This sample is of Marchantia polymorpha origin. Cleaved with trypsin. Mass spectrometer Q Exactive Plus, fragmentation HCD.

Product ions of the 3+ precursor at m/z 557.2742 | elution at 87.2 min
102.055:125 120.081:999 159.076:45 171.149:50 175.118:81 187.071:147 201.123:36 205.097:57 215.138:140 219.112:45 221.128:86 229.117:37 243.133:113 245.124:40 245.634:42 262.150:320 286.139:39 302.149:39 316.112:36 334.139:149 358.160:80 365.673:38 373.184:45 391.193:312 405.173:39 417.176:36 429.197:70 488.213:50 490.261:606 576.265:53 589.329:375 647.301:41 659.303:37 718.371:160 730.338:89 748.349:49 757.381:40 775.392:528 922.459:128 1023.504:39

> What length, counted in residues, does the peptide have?
15 amino acid residues.

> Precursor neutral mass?
(m/z − 1.00728) × 3 = 1668.801 Da.

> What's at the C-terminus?
Arginine, R.

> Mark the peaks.
175.118 [y(1)]; 262.150 [y(2)]; 391.193 [y(3)]; 490.261 [y(4)]; 245.634 [y(4)++]; 589.329 [y(5)]; 718.371 [y(6)]; 775.392 [y(7)]; 922.459 [y(8)]; 1023.504 [y(9)]; 243.133 [b(2)]; 358.160 [b(3)]; 429.197 [b(4)]; 576.265 [b(5)]; 647.301 [b(6)]; 748.349 [b(7)]; 245.124 [y(2)-NH3]; 373.184 [y(3)-H2O]; 757.381 [y(7)-H2O]; 730.338 [b(7)-H2O]; 215.138 [a(2)]; 159.076 [internal-DA-CO]; 187.071 [internal-DA]; 201.123 [internal-EV-CO]; 205.097 [internal-FG]; 219.112 [internal-AF]; 229.117 [internal-EV]; 286.139 [internal-GEV]; 316.112 [internal-EDA]; 334.139 [internal-DAF]; 405.173 [internal-DAFA]; 102.055 [E immonium]; 120.081 [F immonium]

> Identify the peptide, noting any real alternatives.
LEDAFATFGEVVESR (confident)

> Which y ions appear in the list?
y1, y2, y3, y4, y5, y6, y7, y8 and y9.

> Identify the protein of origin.
RRM domain-containing protein (AXG93_2227s1080, A0A176W0Y2), residues 97 to 111 (other genes whose proteins hold it: 1).

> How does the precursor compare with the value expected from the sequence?
Theoretical m/z 557.2738; mass error +0.8 ppm.

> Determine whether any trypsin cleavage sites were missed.
Missed sites: 0.